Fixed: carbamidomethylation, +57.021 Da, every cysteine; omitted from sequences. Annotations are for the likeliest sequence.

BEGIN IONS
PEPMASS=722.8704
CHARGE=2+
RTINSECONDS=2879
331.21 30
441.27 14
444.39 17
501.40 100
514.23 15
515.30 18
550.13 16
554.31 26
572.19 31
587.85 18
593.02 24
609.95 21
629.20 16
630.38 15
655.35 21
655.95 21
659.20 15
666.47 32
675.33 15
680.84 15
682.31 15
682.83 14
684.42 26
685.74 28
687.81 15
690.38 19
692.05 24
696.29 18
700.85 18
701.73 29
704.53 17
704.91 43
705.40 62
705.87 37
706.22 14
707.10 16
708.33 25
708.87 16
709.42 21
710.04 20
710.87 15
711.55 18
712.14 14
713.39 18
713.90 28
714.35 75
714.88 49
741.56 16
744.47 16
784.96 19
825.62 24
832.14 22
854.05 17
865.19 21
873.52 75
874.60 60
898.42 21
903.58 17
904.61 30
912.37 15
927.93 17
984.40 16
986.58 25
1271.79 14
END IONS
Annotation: 331.21 is y3; 444.39 is y4; 515.30 is y5; 744.47 is y7; 873.52 is y8; 986.58 is y9; 572.19 is b5; 441.27 is b4-H2O; 554.31 is b5-H2O; 684.42 is b6-NH3; 912.37 is b8-H2O; 984.40 is b9-NH3; 713.90 is parent-H2O^2
Best hit: ESELIQ(+0.98)DNALGVR
Confidence in the match: highly likely
Next best: ESELIQDN(+0.98)ALGVR, less likely
Formula: C60H101N17O24
Precursor mass error: +3.9 ppm
Intensity explained: 21%
Measured neutral mass: 1443.726 Da

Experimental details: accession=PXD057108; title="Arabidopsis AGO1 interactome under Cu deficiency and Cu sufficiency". Sampled organism(s): Arabidopsis thaliana. Sample conditions: strain: Col-0; material: seedlings; time: 12 days growth; extract: Strep-Tactin affinity purification of TST-AGO1 complexes. Protein cleavage by trypsin. MS/MS on Orbitrap Fusion, fragmentation by CID. Fragment m/z values are accurate only to about 0.5.